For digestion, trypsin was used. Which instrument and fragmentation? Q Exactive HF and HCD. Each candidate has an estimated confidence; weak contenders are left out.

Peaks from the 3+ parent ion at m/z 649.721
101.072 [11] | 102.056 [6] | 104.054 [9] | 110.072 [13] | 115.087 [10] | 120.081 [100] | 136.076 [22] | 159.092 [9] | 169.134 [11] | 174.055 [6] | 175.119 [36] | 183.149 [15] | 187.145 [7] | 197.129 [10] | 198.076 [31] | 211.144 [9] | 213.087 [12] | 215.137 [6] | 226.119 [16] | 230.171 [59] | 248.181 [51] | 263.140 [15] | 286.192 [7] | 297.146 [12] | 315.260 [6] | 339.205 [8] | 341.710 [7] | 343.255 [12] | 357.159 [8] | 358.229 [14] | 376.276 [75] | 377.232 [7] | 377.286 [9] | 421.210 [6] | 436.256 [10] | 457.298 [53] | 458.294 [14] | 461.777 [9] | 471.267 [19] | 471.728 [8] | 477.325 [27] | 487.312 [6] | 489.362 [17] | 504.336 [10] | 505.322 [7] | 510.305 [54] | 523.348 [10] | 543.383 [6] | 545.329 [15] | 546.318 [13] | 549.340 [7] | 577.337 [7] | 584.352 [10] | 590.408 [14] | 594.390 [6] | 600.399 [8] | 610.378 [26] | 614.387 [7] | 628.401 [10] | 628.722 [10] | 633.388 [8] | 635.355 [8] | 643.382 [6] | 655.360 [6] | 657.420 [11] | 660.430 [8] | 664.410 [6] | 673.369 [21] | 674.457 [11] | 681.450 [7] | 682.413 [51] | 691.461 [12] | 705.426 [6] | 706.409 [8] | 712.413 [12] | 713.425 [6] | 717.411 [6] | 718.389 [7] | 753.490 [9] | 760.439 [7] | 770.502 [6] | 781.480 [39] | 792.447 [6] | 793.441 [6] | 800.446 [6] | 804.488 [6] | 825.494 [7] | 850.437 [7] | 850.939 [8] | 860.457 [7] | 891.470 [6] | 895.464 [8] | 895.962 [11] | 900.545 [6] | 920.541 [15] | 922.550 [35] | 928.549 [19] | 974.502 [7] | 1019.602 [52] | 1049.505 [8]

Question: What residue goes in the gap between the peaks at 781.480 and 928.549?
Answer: The gap equals 147.069 and corresponds to phenylalanine (F), which has a residue mass of 147.068.

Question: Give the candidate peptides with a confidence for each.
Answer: (tmt)-QVPQVFPPLQIPQAR
Confidence: confident, 99%

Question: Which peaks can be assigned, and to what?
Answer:
| m/z | ion |
|---|---|
| 175.119 | y1 |
| 471.267 | y4 |
| 584.352 | y5 |
| 712.413 | y6 |
| 825.494 | y7 |
| 922.550 | y8 |
| 461.777 | y8++ |
| 1019.602 | y9 |
| 510.305 | y9++ |
| 358.229 | b1 |
| 457.298 | b2 |
| 682.413 | b4 |
| 781.480 | b5 |
| 928.549 | b6 |
| 339.205 | int PLQ |
| 436.256 | int PPLQ |
| 549.340 | int PPLQI |
| 101.072 | imm Q |
| 120.081 | imm F |
| 230.171 | cleaved tag |

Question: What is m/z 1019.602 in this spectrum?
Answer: The peak at m/z 1019.602 is assigned to y9, which represents the last 9 residues (PPLQIPQAR), charge 1+.